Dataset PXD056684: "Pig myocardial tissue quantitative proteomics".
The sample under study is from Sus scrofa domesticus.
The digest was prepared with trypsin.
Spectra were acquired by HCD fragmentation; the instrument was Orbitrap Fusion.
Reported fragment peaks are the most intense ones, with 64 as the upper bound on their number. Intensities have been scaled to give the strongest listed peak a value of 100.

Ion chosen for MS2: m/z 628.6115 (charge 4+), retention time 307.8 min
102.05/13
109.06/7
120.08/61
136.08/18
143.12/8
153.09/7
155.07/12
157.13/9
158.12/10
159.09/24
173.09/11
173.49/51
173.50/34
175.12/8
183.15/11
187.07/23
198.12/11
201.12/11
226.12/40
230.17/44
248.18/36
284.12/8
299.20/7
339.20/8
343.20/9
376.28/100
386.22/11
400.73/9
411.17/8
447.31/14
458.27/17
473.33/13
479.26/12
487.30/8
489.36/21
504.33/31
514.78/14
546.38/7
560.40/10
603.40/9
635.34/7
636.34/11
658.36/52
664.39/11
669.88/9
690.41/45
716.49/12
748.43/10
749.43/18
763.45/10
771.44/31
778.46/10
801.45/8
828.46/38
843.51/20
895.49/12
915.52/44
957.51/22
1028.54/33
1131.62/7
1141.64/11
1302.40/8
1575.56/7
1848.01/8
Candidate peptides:
  [TMT6plex]-EIADLGEALATAVIPQWQK[TMT6plex] (99%)
Modifications: a TMT 6/10/11-plex tag on the N-terminus and a TMT 6/10/11-plex tag on K19
Monoisotopic mass: 2510.4150 Da
Error: +0.7 ppm
Explained intensity: 45%
Precursor neutral mass: 2510.417 Da
Order not shown by the fragments: E1-D4, A10-I14, P15-Q16
Assigned peaks: y_1 = 376.28; b_4 = 658.36; y_3 = 690.41; cleaved tag = 230.17; y_5 = 915.52; b_6 = 828.46; b_8 = 1028.54; y_2 = 504.33; b_5 = 771.44; imm W = 159.09; b_7 = 957.51; y_5++ = 458.27; imm E = 102.05; b_9 = 1141.64; internal ATAV = 343.20; y_2-NH3 = 487.30; y_4-NH3 = 801.45; internal IPQ = 339.20